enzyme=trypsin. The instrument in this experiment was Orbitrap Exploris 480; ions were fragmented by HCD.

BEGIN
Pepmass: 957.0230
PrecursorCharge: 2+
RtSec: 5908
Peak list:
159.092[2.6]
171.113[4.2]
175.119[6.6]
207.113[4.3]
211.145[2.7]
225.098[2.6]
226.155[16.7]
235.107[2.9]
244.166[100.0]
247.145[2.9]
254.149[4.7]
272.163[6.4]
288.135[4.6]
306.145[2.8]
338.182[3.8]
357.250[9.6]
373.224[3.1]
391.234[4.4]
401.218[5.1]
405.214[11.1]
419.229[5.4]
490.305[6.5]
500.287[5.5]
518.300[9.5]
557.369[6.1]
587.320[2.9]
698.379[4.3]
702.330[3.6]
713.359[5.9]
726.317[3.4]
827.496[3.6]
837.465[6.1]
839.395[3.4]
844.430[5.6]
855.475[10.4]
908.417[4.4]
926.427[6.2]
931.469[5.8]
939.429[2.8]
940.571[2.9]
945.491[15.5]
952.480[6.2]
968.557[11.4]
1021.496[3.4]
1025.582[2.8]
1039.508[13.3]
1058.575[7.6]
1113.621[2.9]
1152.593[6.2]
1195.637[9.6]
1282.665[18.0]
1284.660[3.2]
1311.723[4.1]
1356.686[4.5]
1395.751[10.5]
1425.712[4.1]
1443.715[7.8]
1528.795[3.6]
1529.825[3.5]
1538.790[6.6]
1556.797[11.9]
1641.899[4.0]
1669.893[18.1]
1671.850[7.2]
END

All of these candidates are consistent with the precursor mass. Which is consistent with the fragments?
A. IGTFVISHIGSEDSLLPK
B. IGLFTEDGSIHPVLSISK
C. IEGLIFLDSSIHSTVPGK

Choice A, IGTFVISHIGSEDSLLPK.

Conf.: near certain
Peaks accounted for: 171.113 = b2; 211.145 = int. LP; 225.098 = int. SH; 226.155 = y2-18; 244.166 = y2; 247.145 = int. FV; 254.149 = b3-18; 272.163 = b3; 288.135 = int. GTF-18; 306.145 = int. GTF; 338.182 = int. ISH; 357.250 = y3; 391.234 = a4; 401.218 = b4-18; 405.214 = int. GTFV; 419.229 = b4; 490.305 = a5; 500.287 = b5-18; 518.300 = b5; 557.369 = y5; 698.379 = y13^2+; 713.359 = b14-18^2+; 837.465 = b8-18; 855.475 = b8; 945.491 = y9; 968.557 = b9; 1025.582 = b10; 1058.575 = y10; 1195.637 = y11; 1282.665 = y12; 1356.686 = b13; 1395.751 = y13; 1425.712 = b14-18; 1443.715 = b14; 1528.795 = a15; 1538.790 = b15-18; 1556.797 = b15; 1641.899 = y15; 1669.893 = b16